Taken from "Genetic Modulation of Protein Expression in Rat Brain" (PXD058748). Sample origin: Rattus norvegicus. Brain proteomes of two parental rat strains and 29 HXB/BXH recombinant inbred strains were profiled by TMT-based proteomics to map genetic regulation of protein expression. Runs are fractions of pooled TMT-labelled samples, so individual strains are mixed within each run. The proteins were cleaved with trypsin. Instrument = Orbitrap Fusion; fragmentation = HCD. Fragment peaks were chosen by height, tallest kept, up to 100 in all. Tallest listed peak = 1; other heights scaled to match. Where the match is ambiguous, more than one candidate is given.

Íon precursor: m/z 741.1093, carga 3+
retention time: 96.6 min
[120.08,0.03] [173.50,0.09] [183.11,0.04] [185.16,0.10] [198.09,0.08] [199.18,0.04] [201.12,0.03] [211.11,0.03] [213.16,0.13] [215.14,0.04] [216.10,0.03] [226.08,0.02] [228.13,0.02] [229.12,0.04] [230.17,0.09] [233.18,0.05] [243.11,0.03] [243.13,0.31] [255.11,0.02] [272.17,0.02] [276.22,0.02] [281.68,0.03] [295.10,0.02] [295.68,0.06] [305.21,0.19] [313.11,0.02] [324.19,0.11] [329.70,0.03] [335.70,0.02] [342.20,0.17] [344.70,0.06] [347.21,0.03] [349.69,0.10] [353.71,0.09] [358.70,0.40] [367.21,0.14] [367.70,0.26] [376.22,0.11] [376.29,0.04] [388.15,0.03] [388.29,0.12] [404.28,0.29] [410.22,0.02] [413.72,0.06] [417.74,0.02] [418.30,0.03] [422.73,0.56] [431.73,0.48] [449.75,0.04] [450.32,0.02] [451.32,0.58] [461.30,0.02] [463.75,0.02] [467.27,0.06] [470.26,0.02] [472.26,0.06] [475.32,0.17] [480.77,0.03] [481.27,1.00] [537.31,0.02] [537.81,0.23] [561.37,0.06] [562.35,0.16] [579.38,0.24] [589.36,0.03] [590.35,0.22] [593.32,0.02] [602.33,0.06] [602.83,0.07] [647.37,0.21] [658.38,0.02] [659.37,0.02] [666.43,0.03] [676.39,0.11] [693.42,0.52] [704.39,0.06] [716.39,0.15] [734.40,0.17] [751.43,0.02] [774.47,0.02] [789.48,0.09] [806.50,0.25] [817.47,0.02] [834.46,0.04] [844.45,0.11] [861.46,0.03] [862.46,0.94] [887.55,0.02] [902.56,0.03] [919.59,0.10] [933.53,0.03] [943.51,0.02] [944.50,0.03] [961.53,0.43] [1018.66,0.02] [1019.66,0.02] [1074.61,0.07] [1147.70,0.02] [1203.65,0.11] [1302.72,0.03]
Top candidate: [TMTpro]-VADGSQVLEVLLNQK[TMTpro] (confidence 99%)
Modifications: a TMTpro tag on the N-terminus and a TMTpro tag on K15; Monoisotopic mass: 2220.2975 Da; Precursor mass error: +3.9 ppm
Peak assignments: 451.32: y1; 579.38: y2; 693.42: y3; 347.21: y3++; 806.50: y4; 919.59: y5; 1018.66: y6; 1147.70: y7; 404.28: b1; 475.32: b2; 590.35: b3; 647.37: b4; 734.40: b5; 862.46: b6; 961.53: b7; 1074.61: b8; 1203.65: b9; 1302.72: b10; 561.37: y2-H2O; 281.68: y2-NH3++; 676.39: y3-NH3; 789.48: y4-NH3; 902.56: y5-NH3; 716.39: b5-H2O; 844.45: b6-H2O; 943.51: b7-H2O; 944.50: b7-NH3; 376.29: a1; 562.35: a3; 834.46: a6; 933.53: a7; 185.16: internal VL-CO; 198.09: internal SQ-H2O; 201.12: internal EV-CO; 211.11: internal EV-H2O; 213.16: internal VL; 215.14: internal LE-CO; 216.10: internal SQ; 228.13: internal QV; 229.12: internal EV; 243.11: internal NQ; 243.13: internal LE; 342.20: internal VLE; 388.15: internal DGSQ; 470.26: internal QVLE; 305.21: cleaved tag; 1019.66: y6 13C